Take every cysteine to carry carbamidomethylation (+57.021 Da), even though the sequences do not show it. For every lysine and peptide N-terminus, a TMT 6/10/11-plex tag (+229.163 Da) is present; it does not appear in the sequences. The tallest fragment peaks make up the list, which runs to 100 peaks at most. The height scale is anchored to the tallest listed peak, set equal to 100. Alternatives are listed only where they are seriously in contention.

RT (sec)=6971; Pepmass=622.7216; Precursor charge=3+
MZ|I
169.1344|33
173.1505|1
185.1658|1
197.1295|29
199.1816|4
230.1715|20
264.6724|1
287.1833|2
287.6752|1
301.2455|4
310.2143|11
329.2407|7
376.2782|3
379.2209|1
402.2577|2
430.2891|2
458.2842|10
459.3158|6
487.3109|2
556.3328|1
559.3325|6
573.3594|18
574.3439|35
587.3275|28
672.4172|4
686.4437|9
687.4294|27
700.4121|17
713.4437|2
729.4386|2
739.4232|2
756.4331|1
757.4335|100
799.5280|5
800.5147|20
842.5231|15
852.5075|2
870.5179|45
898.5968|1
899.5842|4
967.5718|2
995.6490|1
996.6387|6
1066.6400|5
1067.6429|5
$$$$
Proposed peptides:
1) VEELGIPVLLN[Ammonia-loss]TK (fair)
Observed mass: 1865.143 Da
Peak annotations:
y1 +K 376.2782
y3 +N[Ammonia-loss]T 574.3439
y3 2+ 287.6752
y4 +L 687.4294
y5 +L 800.5147
y6 +V 899.5842
y7 +P 996.6387
b1 +V 329.2407
b2 +E 458.2842
b3 +E 587.3275
b4 +L 700.4121
b5 +G 757.4335
b6 +I 870.5179
b7 +P 967.5718
b8 +V 1066.6400
y2-H2O 459.3158
y3-H2O 556.3328
b5-H2O 739.4232
b6-H2O 852.5075
a1 301.2455
a2 430.2891
a3 559.3325
a4 672.4172
a5 729.4386
a6 842.5231
internal PV-CO 169.1344
internal PV 197.1295
internal IPV 310.2143
tag ion 230.1715
b8 13C 1067.6429

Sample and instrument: The sample is from Desulfitobacterium hafniense DCB-2. Experimental condition: strain: DCB-2; material: cells; extract: OFF-Gel peptide fraction; fraction: 02. The peptides come from proteins digested with trypsin. Instrument: Orbitrap Fusion Lumos (fragmentation by HCD).